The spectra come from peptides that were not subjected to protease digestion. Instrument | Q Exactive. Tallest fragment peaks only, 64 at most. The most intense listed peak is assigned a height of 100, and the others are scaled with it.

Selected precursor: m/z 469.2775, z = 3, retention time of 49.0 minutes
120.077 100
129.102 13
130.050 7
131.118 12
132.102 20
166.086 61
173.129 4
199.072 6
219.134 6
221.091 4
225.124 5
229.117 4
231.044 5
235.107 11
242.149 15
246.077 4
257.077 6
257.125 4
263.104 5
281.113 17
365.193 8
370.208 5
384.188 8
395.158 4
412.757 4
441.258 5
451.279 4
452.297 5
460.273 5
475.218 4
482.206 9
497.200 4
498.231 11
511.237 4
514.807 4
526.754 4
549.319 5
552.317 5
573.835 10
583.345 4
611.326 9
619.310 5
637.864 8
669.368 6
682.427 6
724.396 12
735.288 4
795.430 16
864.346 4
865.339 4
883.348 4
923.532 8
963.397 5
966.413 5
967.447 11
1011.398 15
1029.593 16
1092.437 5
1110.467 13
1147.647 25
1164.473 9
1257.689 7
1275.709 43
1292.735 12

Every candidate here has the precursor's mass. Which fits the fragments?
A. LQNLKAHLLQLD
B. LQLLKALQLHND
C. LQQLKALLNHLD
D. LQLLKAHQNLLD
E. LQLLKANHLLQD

The answer is C.

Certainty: confident
Explained peaks:
225.124,b2-NH3
229.117,y2-H2O
242.149,b2
365.193,LNH internal
370.208,b3
384.188,y3
498.231,y4
573.835,y10-H2O++
611.326,y5
637.864,y11-H2O++
682.427,b6
724.396,y6
795.430,y7
923.532,y8
1147.647,y10-NH3
1275.709,y11-NH3
1292.735,y11